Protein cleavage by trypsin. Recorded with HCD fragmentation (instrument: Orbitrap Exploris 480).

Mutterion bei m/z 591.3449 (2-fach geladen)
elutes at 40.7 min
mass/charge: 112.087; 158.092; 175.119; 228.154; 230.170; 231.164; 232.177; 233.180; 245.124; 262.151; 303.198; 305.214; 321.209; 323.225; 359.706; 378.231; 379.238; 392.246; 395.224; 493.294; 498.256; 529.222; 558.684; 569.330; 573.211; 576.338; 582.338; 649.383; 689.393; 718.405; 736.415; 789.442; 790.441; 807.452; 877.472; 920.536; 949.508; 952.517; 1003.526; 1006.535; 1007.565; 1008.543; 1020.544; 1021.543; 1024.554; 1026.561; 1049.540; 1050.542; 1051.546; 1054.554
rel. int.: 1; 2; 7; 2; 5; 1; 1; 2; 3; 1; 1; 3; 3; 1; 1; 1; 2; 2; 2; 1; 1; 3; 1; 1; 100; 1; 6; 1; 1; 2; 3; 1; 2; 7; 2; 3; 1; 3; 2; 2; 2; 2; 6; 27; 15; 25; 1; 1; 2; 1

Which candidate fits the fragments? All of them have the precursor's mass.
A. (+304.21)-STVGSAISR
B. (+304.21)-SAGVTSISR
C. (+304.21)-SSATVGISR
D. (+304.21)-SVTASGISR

(+304.21)-STVGSAISR, candidate A.

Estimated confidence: 0.99
Peak assignments: 175.119 is y1; 262.151 is y2; 689.393 is y7; 790.441 is y8; 392.246 is b1; 493.294 is b2; 649.383 is b4; 736.415 is b5; 807.452 is b6; 920.536 is b7; 1007.565 is b8; 158.092 is y1-NH3; 245.124 is y2-NH3; 718.405 is b5-H2O; 789.442 is b6-H2O; 582.338 is precursor-H2O^2; 112.087 is imm R-NH3; 305.214 is cleaved tag